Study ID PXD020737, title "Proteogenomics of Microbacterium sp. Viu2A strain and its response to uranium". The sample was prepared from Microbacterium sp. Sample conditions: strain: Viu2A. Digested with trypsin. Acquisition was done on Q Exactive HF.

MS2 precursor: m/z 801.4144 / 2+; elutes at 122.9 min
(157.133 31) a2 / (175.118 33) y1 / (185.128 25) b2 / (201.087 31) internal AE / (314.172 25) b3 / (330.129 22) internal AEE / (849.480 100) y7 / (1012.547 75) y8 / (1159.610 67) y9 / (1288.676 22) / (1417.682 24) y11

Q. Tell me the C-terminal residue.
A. Arginine, symbol R.

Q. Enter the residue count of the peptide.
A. The peptide is 13 residues long.

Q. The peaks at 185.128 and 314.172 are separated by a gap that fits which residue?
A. gap=129.044; residue=glutamate (E); residue mass=129.043

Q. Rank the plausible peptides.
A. IAEEFYFSVLLDR
Match probability: 99%

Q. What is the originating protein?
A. Succinate--CoA ligase [ADP-forming] subunit beta (sucC, A0AAD3X1V0, Microbacterium maritypicum), residues 96 to 108.

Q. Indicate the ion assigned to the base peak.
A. The signal at m/z 849.480 is annotated y7: the last 7 residues (FSVLLDR), charge 1+.

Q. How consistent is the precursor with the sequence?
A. By calculation the m/z is 801.4141, which means an error of +0.3 ppm.